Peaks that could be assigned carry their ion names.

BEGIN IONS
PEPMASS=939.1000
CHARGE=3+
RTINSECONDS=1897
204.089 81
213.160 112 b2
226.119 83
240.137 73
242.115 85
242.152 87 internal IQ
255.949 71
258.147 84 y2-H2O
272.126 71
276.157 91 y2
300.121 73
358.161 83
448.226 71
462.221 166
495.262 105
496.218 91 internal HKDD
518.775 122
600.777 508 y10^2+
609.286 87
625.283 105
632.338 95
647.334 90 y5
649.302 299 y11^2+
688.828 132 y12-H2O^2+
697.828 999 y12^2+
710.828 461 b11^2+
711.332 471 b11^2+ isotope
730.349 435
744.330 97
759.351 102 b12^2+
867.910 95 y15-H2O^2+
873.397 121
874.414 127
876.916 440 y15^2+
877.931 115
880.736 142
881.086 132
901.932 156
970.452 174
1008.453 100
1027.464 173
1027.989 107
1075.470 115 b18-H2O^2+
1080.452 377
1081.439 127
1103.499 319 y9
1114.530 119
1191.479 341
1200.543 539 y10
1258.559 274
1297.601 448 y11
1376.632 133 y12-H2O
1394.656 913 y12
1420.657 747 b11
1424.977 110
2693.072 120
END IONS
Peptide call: VIQWC(cam)THHKDDPPPPEDDENKEK at M+1, probable
Modified residues: carbamidomethylation on C5 | Elemental formula: C121H180N34O42S | Share of listed intensity explained: 61% | Order taken from the database: V1-I2, Q3-H8, K9-D11, P15-D18, E19-K21, E22-K23

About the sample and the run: Source organism: Homo sapiens. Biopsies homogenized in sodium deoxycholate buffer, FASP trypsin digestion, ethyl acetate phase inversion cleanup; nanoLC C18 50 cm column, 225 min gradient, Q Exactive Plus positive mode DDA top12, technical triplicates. The sample: material: colon mucosa biopsy (sigmoid); clinical group: healthy control; method: nanoLC C18, Q Exactive Plus, positive DDA, label-free. Proteins were cut into peptides with trypsin. Fragmentation was carried out by HCD.